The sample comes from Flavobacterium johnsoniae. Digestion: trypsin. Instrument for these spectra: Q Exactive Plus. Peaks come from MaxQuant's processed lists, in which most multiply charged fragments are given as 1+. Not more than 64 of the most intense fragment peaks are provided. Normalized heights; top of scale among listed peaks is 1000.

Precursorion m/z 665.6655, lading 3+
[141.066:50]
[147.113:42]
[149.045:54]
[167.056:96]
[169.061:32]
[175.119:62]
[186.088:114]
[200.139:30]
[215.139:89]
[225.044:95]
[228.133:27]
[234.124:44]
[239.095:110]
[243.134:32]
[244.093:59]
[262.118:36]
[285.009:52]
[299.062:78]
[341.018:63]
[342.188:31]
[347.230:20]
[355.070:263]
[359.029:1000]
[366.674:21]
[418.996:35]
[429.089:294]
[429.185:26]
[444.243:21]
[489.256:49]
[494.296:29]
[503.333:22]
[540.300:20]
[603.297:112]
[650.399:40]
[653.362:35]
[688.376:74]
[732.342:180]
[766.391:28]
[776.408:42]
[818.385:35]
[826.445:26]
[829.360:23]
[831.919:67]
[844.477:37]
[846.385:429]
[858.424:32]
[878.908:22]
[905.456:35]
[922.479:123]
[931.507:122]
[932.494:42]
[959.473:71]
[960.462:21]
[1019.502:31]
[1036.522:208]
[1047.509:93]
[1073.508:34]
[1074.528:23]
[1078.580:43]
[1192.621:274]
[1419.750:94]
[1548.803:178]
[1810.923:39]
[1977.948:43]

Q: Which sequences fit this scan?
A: ANFNENINFSGHFSLKR
Est. probability: 99%

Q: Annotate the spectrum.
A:
  169.061 b2-NH3
  175.119 y1
  186.088 b2
  200.139 y3-NH3++
  429.185 b4-H2O
  503.333 y4
  650.399 y5
  653.362 y11++
  766.391 y13-NH3++
  831.919 y14++
  844.477 y7
  905.456 y15++
  931.507 y8
  1078.580 y9
  1192.621 y10
  1419.750 y12
  1548.803 y13